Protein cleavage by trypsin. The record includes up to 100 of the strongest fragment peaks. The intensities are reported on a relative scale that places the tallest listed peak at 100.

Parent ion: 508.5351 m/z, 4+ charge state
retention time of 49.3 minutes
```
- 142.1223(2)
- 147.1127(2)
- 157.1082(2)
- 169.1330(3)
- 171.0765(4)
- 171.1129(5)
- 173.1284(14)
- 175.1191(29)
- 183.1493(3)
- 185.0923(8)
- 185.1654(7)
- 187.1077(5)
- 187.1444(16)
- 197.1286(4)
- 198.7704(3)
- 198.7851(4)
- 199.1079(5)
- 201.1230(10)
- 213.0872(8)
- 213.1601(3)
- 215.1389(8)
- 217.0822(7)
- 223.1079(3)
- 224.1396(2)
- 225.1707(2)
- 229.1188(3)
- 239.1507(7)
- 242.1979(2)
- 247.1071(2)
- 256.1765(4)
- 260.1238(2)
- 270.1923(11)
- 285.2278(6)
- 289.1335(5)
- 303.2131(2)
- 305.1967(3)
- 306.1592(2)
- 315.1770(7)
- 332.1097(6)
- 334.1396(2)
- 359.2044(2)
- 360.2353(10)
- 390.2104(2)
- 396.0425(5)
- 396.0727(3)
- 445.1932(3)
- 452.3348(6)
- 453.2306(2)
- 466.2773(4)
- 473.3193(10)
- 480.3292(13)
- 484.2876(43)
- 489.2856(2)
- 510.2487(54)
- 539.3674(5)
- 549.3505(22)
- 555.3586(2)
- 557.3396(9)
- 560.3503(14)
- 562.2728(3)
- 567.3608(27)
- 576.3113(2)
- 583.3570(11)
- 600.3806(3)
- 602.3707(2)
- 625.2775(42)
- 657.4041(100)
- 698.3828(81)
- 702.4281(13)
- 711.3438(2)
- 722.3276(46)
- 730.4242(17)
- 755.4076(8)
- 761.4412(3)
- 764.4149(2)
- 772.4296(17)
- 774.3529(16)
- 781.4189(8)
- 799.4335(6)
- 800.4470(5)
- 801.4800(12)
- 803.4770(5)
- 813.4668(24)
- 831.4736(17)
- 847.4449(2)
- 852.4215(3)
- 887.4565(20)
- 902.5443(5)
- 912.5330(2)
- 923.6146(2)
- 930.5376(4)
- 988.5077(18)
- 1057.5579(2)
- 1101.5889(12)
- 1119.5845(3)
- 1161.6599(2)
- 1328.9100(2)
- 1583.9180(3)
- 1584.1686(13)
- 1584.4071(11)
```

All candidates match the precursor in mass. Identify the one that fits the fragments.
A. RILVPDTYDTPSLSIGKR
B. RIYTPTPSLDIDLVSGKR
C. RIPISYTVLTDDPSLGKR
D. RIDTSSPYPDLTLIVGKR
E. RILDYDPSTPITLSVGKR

C, that is, RIPISYTVLTDDPSLGKR.

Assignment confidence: almost certain
Fragment assignments: y1-H2O (157.1082); y1 (175.1191); a2 (242.1979); b2 (270.1923); y2 (303.2131); internal TDD (332.1097); y3 (360.2353); internal LTDD (445.1932); a4 (452.3348); y4 (473.3193); b4 (480.3292); a5 (539.3674); b5-H2O (549.3505); y5 (560.3503); b5 (567.3608); y6 (657.4041); a6 (702.4281); b6 (730.4242); y7-NH3 (755.4076); y7 (772.4296); a7 (803.4770); b7-H2O (813.4668); b7 (831.4736); y8 (887.4565); a8 (902.5443); b8-H2O (912.5330); b8 (930.5376); y9 (988.5077); y10 (1101.5889)
Looks chimeric with: VRLDVDTPDGFMR [z=3] - b2 (256.1765); y2 (306.1592); y3 (453.2306); b4 (484.2876); y4 (510.2487); b5 (583.3570); y5 (625.2775); b6 (698.3828); y6 (722.3276); b7 (799.4335)